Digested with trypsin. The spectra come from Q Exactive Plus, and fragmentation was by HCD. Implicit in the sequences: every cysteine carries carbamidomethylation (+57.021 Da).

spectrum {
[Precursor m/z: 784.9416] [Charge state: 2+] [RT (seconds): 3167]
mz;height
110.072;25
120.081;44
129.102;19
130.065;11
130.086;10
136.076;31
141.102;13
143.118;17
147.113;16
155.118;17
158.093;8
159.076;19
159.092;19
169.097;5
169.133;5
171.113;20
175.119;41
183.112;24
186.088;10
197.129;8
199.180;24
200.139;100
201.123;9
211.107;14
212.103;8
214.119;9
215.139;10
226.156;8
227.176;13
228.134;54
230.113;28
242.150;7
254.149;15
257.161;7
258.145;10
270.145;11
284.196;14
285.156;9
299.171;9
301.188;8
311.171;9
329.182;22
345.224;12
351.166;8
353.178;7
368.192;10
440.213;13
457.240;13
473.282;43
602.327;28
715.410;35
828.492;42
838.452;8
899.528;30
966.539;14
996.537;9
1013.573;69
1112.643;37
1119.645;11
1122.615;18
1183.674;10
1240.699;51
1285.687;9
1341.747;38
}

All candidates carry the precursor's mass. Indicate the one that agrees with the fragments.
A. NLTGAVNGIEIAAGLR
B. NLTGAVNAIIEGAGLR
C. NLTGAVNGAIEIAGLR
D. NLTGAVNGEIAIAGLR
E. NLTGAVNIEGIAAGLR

B fits best. Matches (b and y ions) = 11 for A, 15 for B, 11 for C, 11 for D and 11 for E.

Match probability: 99%
Explained peaks: y1+ +R 175.119; y3+ +GL 345.224; y5+ +GA 473.282; y6+ +E 602.327; y7+ +I 715.410; y8+ +I 828.492; y9+ +A 899.528; y10+ +N 1013.573; y11+ +V 1112.643; y12+ +A 1183.674; y13+ +G 1240.699; y14+ +T 1341.747; b2+ +NL 228.134; b3+ +T 329.182; b5+ +GA 457.240; y1-NH3+ 158.093; y10-NH3+ 996.537; b2-NH3+ 211.107; b3-H2O+ 311.171; b4-H2O+ 368.192; b5-NH3+ 440.213; a2+ 200.139; a3+ 301.188; internal AV-CO 143.118; internal TG 159.076; internal AV 171.113; internal NA 186.088; internal LT-H2O 197.129; internal II-CO 199.180; internal TGA-H2O 212.103; internal VN 214.119; internal LT 215.139; internal II 227.176; internal TGA 230.113; internal AGL 242.150; internal AVN 285.156; internal NAI 299.171